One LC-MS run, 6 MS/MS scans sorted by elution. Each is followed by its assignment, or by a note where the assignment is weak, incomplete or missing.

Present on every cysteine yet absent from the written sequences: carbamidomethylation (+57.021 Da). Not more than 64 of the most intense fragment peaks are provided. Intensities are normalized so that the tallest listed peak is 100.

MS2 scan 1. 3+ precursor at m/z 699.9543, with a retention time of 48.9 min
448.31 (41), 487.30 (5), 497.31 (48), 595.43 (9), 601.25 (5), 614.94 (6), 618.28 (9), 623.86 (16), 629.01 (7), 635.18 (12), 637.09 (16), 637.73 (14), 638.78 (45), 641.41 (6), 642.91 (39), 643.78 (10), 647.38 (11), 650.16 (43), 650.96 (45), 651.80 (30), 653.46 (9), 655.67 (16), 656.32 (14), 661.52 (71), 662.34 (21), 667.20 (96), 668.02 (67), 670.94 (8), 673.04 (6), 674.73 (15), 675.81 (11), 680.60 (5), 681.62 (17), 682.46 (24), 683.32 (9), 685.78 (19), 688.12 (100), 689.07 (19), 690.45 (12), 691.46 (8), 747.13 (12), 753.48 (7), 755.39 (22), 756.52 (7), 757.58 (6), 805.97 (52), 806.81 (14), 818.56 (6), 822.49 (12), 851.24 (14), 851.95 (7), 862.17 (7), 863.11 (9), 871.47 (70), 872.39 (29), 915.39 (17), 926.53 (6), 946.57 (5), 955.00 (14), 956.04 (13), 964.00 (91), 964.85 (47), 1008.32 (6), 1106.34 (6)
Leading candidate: GLGQMTTNADTDGDS[+79.9663]YKDK selected as M+1 - tentative, 50% or GLGQMTTNADT[+79.9663]DGDSYKDK selected as M+1 - speculative, 10% or GLGQMT[+79.9663]TNADTDGDSYKDK selected as M+1 - speculative, 5%
The fragments leave the site open.
Peak identities, taking the likeliest candidate:
precursor-98^3: 667.20
y17^2: 964.00
y15^2: 871.47
y14^2: 805.97
y17^3: 642.91
y13^2: 755.39
y15-98^2: 822.49
b5: 487.30

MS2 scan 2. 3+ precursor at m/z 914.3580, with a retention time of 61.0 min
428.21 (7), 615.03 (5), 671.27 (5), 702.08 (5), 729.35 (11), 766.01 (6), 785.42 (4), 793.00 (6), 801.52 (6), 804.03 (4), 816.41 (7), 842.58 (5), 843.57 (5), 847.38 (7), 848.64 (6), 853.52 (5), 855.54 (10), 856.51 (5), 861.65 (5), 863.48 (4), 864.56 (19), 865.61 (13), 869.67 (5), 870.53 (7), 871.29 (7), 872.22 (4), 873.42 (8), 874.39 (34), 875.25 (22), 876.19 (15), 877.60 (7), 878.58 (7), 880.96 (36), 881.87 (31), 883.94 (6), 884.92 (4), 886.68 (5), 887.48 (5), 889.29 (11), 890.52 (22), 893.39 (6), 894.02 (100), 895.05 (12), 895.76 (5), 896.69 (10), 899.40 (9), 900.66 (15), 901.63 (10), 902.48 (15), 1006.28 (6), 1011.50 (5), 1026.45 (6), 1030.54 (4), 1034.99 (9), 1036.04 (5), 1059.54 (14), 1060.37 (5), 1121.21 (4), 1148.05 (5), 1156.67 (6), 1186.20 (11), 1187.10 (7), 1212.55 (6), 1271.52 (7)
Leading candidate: EKS[+79.9663]S[+79.9663]DDTTDAQMDEQDLNEPLAK selected as M+1 - speculative, 35% or EKSS[+79.9663]DDTT[+79.9663]DAQMDEQDLNEPLAK selected as M+1 - speculative, 10% or EKS[+79.9663]SDDTT[+79.9663]DAQMDEQDLNEPLAK selected as M+1 - speculative, 10% or EKS[+79.9663]SDDT[+79.9663]TDAQMDEQDLNEPLAK selected as M+1 - speculative, 10%
The fragments leave the site open.
Peak identities, taking the likeliest candidate:
precursor-98^3: 880.96
y16-18^2: 900.66
y8: 899.40
y4: 428.21
y11: 1271.52
b8-18: 1006.28
y14^2: 801.52
y13^2: 766.01
y6: 671.27

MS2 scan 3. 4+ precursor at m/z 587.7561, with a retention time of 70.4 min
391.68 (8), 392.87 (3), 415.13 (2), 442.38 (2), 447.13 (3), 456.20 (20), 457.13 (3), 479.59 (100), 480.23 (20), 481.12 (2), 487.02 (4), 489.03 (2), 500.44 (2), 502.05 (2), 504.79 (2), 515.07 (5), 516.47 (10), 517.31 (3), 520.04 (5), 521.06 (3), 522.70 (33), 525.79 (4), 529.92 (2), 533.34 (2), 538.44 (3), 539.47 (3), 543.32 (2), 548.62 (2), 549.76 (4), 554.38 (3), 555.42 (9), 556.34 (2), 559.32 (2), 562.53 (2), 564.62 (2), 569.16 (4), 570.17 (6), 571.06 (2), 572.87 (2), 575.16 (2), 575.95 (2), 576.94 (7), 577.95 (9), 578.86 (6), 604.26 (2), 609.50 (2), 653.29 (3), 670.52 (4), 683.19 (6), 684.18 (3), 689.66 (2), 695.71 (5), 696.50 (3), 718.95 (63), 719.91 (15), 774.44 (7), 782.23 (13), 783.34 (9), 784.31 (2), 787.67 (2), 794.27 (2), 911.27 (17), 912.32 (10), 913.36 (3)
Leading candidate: DFQEYVEPGEDFPAS[+79.9663]PQRR selected as M+1 - firm, 99%
Molecular formula: C100H144N27O37P
Matched intensity: 57%
Source protein: Cytoplasmic dynein 1 light intermediate chain 1 (Dync1li1, Q8R1Q8)
Peak identities:
y12^3: 479.59
y12^2: 718.95
y13^3: 522.70
b7^2: 456.20
b7: 911.27
b6: 782.23
b7 isotope: 912.32
b6^2: 391.68
b5: 683.19
b4: 520.04
b5 isotope: 684.18

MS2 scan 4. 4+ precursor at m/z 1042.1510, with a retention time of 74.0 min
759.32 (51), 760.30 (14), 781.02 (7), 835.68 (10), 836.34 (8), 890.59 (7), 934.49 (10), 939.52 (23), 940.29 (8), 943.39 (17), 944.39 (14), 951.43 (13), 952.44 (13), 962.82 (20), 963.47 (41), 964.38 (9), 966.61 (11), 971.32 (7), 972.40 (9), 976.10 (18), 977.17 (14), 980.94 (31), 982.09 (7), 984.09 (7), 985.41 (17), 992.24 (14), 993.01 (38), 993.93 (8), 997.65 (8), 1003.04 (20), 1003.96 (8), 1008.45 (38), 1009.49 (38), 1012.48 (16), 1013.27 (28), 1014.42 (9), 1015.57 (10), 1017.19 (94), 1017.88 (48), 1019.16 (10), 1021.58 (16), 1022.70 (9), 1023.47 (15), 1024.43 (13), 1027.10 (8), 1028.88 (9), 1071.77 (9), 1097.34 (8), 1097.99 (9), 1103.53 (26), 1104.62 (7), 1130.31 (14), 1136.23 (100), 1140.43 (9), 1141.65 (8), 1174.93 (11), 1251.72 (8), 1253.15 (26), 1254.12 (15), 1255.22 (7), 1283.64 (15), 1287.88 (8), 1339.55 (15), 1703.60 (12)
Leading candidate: no reliable match

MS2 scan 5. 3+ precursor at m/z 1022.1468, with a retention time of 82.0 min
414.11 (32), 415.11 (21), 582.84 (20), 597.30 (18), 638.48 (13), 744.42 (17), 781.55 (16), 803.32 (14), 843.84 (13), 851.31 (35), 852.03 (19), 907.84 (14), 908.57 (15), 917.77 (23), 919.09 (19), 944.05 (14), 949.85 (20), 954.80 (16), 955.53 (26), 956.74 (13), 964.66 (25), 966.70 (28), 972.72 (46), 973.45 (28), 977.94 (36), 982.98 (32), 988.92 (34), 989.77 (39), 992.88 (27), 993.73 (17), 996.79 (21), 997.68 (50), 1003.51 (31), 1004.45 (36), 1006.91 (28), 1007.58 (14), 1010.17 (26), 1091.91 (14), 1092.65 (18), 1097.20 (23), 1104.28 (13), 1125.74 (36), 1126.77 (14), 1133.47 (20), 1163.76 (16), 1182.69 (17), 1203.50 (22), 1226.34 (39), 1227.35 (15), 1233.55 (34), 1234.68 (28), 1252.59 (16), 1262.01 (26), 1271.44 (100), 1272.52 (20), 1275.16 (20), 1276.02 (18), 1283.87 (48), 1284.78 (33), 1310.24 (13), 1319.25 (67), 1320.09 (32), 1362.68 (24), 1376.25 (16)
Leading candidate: SLLLADSNGYTNLPDVVQPSHS[+79.9663]PTENSK selected as M+1 - tentative, 60% or SLLLADSNGYTNLPDVVQPSHSPTENS[+79.9663]K selected as M+1 - speculative, 20% or SLLLADSNGYTNLPDVVQPS[+79.9663]HSPTENSK selected as M+1 - speculative, 10% or SLLLADSNGYTNLPDVVQPSHSPT[+79.9663]ENSK selected as M+1 - speculative, 10%
The fragments leave the site open.
Source protein: Misshapen-like kinase 1 (Mink1, Q9JM52)
Peak identities, taking the likeliest candidate:
y24^2: 1319.25
y23^2: 1283.87
y22^2: 1226.34
y20^2: 1125.74
y15^2: 851.31
precursor-98^3: 988.92
y18-98^2: 966.70
b13: 1362.68
y19^2: 1097.20
y21^2: 1182.69
y7-98: 744.42
y14^2: 803.32
y16^2: 907.84

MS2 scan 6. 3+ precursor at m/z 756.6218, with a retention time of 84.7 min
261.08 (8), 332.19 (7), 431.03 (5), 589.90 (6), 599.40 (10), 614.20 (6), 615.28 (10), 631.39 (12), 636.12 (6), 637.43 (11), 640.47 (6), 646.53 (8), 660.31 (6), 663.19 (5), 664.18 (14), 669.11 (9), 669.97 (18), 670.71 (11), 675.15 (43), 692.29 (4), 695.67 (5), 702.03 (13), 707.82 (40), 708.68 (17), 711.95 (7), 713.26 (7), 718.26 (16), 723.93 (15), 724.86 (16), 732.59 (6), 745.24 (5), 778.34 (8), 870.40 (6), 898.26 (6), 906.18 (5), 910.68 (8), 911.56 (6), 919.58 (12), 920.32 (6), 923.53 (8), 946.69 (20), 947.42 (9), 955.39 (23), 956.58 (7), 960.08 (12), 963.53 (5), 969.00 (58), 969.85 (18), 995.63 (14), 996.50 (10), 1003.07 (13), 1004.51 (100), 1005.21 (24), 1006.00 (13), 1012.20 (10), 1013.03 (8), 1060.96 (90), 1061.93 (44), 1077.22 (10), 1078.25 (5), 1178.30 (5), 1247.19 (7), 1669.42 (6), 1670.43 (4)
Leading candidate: EAAGGNDS[+79.9663]S[+79.9663]GATS[+79.9663]PINPAVALE - fair, 65% or EAAGGNDSS[+79.9663]GAT[+79.9663]S[+79.9663]PINPAVALE - speculative, 10%
The fragments leave the site open.
Peak identities, taking the likeliest candidate:
b20^2: 1004.51
b21^2: 1060.96
b19^2: 969.00
b20-98^2: 955.39
precursor-98^3: 723.93
b20-18^2: 995.63
b13-18^2: 664.18
b18^2: 919.58
b19-18^2: 960.08
y6: 599.40
b11: 1077.22
b7: 615.28
b21-98^2: 1012.20
y9: 923.53
y2: 261.08
b15^2: 778.34
y3: 332.19
b18-98^2: 870.40
b12^2: 589.90
b16: 1669.42
b11 isotope: 1078.25
b12: 1178.30
b16 isotope: 1670.43

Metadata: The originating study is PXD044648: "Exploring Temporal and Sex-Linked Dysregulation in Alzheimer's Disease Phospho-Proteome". Material from Mus musculus was analysed. Global hippocampal phosphoproteome profiling of the 5XFAD familial Alzheimer's disease mouse model versus wild-type mice across three ages (three, six and nine months) with equal numbers of males and females. These runs belong to the nine-month time point. Recorded for this sample: material: hippocampus; time: 9 months of age; extract: TiO2-enriched phosphopeptides. The digestion used trypsin. These are CID spectra acquired on LTQ Orbitrap Elite. Fragment m/z values are accurate only to about 0.5.